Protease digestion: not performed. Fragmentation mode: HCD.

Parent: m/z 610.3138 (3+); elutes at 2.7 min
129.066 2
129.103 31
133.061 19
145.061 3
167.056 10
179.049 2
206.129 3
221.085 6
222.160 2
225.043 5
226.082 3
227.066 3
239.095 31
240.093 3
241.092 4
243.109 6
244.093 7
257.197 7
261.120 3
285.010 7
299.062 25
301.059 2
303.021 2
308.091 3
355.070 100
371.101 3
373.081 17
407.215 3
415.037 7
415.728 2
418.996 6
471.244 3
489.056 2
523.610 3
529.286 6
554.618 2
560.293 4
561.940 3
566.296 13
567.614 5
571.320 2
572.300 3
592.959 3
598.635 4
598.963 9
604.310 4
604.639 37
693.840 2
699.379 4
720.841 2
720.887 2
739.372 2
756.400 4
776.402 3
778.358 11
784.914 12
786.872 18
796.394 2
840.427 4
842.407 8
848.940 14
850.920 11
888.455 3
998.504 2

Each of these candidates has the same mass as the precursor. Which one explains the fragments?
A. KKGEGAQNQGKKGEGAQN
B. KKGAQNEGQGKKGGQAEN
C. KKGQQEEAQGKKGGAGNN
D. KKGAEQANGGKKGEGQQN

A: KKGEGAQNQGKKGEGAQN. Matching b and y ions: 16 for A, 11 for B, 7 for C and 11 for D.

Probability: 0.85
Also possible: KKGEGAQNQAKKGEGGQN, probability 0.15
Ion assignments (top candidate): 129.103 b2^2+, 133.061 y1, 243.109 y2-H2O, 244.093 y2-NH3, 257.197 b2, 261.120 y2, 407.215 b8^2+, 471.244 b9^2+, 567.614 y17^3+, 571.320 b6, 604.310 prec-H2O^3+, 604.639 prec-NH3^3+, 693.840 y14^2+, 699.379 b7, 720.887 b14^2+, 776.402 b16-NH3^2+, 778.358 y16-NH3^2+, 784.914 b16^2+, 786.872 y16^2+, 796.394 b8-NH3, 840.427 b17-NH3^2+, 842.407 y17-NH3^2+, 848.940 b17^2+, 850.920 y17^2+, 888.455 y9, 998.504 b10